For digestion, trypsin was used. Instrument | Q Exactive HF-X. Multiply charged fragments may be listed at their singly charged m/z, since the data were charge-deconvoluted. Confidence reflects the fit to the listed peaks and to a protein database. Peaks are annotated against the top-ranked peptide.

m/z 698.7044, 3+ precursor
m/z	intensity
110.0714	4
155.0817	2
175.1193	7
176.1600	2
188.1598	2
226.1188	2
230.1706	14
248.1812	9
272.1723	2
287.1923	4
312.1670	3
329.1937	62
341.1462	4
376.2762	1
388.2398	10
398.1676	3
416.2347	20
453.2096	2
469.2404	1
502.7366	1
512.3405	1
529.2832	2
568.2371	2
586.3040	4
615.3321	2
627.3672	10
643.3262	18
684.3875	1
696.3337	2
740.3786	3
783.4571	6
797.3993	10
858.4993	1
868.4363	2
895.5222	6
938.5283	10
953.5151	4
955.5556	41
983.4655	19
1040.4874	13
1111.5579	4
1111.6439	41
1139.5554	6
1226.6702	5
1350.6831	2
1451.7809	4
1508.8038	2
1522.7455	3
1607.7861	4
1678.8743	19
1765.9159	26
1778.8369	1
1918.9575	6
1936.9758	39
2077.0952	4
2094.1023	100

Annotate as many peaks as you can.
y(1) +R at 175.1193, y(2) +P at 272.1723, y(3) +G at 329.1937, y(6) +GK[+229.1629]D at 858.4993, y(7) +P at 955.5556, y(9) +GV at 1111.6439, y(10) +D at 1226.6702, y(13) +PGA at 1451.7809, y(14) +G at 1508.8038, y(16) +P[+15.9949]G at 1678.8743, b(1) +[+229.1629]-G at 287.1923, b(2) +E at 416.2347, b(3) +P[+15.9949] at 529.2832, b(4) +G at 586.3040, b(5) +G at 643.3262, b(6) +P at 740.3786, b(7) +G at 797.3993, b(8) +A at 868.4363, b(9) +D at 983.4655, b(10) +G at 1040.4874, b(11) +V at 1139.5554, b(15) at 1765.9159, y(3)-NH3 at 312.1670, y(7)-NH3 at 938.5283, a(2) at 388.2398, a(5) at 615.3321, a(11) at 1111.5579, parent at 2094.1023, int. GP at 155.0817, int. PGA at 226.1188, int. PGAD at 341.1462, int. PGADG at 398.1676, int. P[+15.9949]GGPGA at 453.2096, int. PGK[+229.1629] at 512.3405, int. PGK[+229.1629]D at 627.3672, int. PGK[+229.1629]DG at 684.3875, whole tag at 230.1706

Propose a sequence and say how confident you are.
[+229.1629]-GEP[+15.9949]GGPGADGVPGK[+229.1629]DGPR
Conf.: strong, 90%
Alternative assignments: nothing close